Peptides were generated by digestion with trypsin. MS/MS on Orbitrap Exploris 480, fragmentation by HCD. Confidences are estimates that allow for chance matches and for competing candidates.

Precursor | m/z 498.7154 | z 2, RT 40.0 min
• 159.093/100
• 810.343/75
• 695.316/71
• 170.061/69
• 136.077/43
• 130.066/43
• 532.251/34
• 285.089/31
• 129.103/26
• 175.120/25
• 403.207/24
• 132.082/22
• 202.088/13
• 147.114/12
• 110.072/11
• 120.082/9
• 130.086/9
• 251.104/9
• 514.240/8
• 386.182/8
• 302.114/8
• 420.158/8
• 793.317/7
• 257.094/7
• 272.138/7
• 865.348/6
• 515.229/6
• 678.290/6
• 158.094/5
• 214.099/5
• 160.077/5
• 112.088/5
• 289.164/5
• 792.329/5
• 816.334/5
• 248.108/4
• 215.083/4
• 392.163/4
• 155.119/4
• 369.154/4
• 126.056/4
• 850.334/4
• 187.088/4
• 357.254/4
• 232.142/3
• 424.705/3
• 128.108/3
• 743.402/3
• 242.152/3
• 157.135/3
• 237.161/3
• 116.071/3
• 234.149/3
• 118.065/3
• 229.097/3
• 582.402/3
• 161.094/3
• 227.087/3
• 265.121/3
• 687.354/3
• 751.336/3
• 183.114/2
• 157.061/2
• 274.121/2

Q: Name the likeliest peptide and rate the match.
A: WDYENNR
Estimated probability: 0.99

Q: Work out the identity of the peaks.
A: 112.088 = Imm-R-NH3, 136.077 = Imm-Y, 158.094 = y1-NH3, 159.093 = Imm-W, 175.120 = y1, 229.097 = internal NN, 272.138 = y2-NH3, 274.121 = a2, 289.164 = y2, 302.114 = b2, 386.182 = y3-NH3, 403.207 = y3, 514.240 = y4-H2O, 515.229 = y4-NH3, 532.251 = y4, 678.290 = y5-NH3, 695.316 = y5, 792.329 = y6-H2O, 793.317 = y6-NH3, 810.343 = y6

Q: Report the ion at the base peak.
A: m/z 159.093: Imm-W, the immonium ion of tryptophan.